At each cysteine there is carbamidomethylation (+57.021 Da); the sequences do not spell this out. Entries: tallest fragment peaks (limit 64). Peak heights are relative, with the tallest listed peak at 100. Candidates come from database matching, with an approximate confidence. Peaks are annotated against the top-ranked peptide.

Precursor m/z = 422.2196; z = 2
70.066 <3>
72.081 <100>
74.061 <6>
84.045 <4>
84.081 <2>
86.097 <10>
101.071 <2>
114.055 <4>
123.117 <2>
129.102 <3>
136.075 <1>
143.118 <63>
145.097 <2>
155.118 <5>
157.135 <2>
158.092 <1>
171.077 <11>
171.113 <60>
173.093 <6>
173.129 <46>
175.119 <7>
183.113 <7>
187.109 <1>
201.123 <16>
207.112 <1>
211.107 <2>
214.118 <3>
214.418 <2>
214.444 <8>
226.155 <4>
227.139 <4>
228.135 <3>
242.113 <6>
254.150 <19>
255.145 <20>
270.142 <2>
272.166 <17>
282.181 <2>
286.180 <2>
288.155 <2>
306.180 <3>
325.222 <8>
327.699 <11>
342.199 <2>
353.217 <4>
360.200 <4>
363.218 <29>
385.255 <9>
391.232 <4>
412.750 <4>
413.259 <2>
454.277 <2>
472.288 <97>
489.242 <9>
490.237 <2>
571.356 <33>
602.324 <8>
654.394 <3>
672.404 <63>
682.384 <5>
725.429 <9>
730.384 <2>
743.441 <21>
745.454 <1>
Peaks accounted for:
m/z 84.045: imm E-H2O
m/z 86.097: imm L/I
m/z 114.055: b1
m/z 158.092: y1-NH3
m/z 171.077: b2
m/z 175.119: y1
m/z 214.118: a3
m/z 242.113: b3
m/z 360.200: y3
m/z 489.242: y4
m/z 602.324: y5
m/z 730.384: y7
Candidate sequences:
#1 [Acetyl]-AGAIENAR, fairly high, 90%
Modified residues: acetylation on the N-terminus
Monoisotopic mass: 842.4246 Da
Bond coverage: 6 of 7
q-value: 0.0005
Species: Saccharomyces cerevisiae
Measured neutral mass: 842.425 Da

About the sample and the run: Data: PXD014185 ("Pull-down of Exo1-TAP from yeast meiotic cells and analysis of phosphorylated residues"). The biological source of the sample is Saccharomyces cerevisiae. Sample details: strain: VBD2070; material: meiotic cells; genotype: ndt80 deletion, Exo1-TAP, inducible CDC5; treatment: CDC5 induction; time: 8 h 15 min in meiosis (1 h 15 min after CDC5 induction); medium: sporulation medium; extract: Exo1-TAP pull-down, excised gel band. The protein sample was treated with trypsin for digestion. Measured on Q Exactive HF-X (HCD).